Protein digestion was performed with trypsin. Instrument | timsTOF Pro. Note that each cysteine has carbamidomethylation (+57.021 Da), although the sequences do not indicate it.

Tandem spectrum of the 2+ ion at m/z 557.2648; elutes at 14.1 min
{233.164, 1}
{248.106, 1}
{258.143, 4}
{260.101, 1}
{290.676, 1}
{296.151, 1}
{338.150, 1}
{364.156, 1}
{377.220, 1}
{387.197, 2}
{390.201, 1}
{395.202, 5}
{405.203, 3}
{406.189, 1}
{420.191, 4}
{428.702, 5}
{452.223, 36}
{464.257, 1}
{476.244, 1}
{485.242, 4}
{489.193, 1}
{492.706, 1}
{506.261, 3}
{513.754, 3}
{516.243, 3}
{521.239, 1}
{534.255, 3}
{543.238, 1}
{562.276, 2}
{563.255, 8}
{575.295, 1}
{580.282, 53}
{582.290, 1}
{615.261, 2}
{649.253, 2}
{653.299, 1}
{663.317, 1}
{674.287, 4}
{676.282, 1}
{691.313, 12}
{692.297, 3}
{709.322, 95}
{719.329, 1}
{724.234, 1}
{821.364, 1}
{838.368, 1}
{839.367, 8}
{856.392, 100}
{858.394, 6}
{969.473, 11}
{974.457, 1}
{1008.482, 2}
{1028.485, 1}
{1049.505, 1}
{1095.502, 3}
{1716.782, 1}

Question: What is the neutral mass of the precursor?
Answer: The calculation (m/z − 1.00728) × 2 returns 1112.515 Da.

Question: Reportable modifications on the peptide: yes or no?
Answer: No, none to report.

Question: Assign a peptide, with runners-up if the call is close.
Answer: SGLFEQGGYR
How sure: very strong

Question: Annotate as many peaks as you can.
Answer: b_3 (258.143); b_4-18 (387.197); internal-LFE (390.201); y_3 (395.202); y_7-17^2 (420.191); y_7^2 (428.702); y_4 (452.223); y_8^2 (485.242); a_5 (506.261); y_9^2 (513.754); b_5-18 (516.243); b_5 (534.255); y_5-17 (563.255); y_5 (580.282); y_6-18 (691.313); y_6-17 (692.297); y_6 (709.322); b_7 (719.329); y_7-17 (839.367); y_7 (856.392); y_8 (969.473); y_9-18 (1008.482)

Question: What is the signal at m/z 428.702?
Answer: The peak at m/z 428.702 is assigned to y_7^2, which represents the last 7 residues (FEQGGYR), charge 2+.